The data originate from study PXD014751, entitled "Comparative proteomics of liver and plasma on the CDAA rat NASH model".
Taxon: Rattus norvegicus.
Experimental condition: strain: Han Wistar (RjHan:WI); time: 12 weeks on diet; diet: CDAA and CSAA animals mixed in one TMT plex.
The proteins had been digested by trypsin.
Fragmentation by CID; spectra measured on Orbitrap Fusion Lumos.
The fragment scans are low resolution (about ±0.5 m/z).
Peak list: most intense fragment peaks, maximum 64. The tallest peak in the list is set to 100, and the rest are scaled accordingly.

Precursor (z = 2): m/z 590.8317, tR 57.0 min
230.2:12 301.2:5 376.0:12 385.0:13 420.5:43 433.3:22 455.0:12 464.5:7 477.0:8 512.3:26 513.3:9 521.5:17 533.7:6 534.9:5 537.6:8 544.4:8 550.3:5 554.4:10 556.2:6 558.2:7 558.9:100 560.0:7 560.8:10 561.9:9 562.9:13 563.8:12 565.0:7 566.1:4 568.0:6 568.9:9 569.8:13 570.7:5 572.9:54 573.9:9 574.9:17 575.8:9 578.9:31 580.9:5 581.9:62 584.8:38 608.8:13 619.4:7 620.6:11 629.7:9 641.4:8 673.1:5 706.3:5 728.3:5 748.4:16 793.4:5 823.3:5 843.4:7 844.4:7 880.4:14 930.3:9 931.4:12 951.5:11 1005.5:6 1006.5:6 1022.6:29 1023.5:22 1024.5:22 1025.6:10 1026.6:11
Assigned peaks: b1 301.2, y1 376.0, y2 433.3, b4-H2O or y3-H2O 544.4, parent-H2O++ 581.9, y5 706.3, b6 748.4, y6 793.4, y7 880.4
Sequence: [+229.1629]-ASSSGEGK[+229.1629]
Probability: 90%
PTMs: a TMT 6/10/11-plex tag on the N-terminus and a TMT 6/10/11-plex tag on K8; Theoretical neutral mass: 1179.6501 Da; Error: -1.1 ppm; Intensity explained: 16%; Protein match: NADPH--cytochrome P450 reductase (Por, P00388); Peptide ends: one end was not made by the enzyme